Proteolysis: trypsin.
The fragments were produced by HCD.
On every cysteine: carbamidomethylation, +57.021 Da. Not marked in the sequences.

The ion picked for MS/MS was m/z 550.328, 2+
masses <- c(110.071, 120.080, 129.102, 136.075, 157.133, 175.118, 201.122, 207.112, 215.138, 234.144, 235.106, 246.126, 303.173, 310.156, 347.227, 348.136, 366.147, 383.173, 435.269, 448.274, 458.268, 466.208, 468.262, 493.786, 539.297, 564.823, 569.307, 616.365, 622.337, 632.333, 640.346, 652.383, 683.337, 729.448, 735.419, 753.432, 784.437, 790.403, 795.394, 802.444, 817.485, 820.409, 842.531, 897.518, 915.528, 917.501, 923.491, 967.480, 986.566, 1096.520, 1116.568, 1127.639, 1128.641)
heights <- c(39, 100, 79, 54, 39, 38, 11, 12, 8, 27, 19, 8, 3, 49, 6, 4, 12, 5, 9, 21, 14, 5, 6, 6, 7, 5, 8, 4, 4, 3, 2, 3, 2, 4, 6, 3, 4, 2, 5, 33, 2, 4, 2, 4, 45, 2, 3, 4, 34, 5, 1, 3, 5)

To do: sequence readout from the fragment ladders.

The precursor has m/z 550.328 and charge 2+, which gives a neutral mass of 1098.641 Da.

y fragments, read from the C-terminus, starting with one water and one proton (19.018):
y2 234.144: +215.126 = tentatively K + S, order unknown
y3 347.227: +113.083 = L/I
y4 448.274: +101.047 = T
y5 802.444: +354.170 = K(+226.08)
y6 915.528: +113.084 = L/I
y7 986.566: +71.038 = A
The gap from the last y ion to the whole peptide (MH+) is 113.08, which corresponds to L/I

b series, read from the N-terminus, starting from a proton (1.007):
b ion 652.383: +651.376 = an unread stretch
b ion 753.432: +101.049 = T
MH+ minus water minus the last b ion: 328.21 = an unread stretch

Reading, N- to C-terminus: LALK[+226.0776]TL[215.126] (unresolved stretches are given as masses). L = Leu or Ile.

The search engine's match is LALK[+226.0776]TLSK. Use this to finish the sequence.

SK weighs 215.127, for the gap of 215.126.
Calculated mass 1098.647 Da; observed 1098.641 Da.

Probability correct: 90%
Peak annotations:
129.10	y(1)-18
157.13	a(2)
234.14	y(2)
347.23	y(3)
448.27	y(4)
458.27	y(6)^2
493.79	y(7)^2
539.30	internal ALK[+226.0776]
569.31	internal LK[+226.0776]T
640.35	internal ALK[+226.0776]T
652.38	b(4)
735.42	b(5)-18
753.43	b(5)
784.44	y(5)-18
802.44	y(5)
897.52	y(6)-18
915.53	y(6)
986.57	y(7)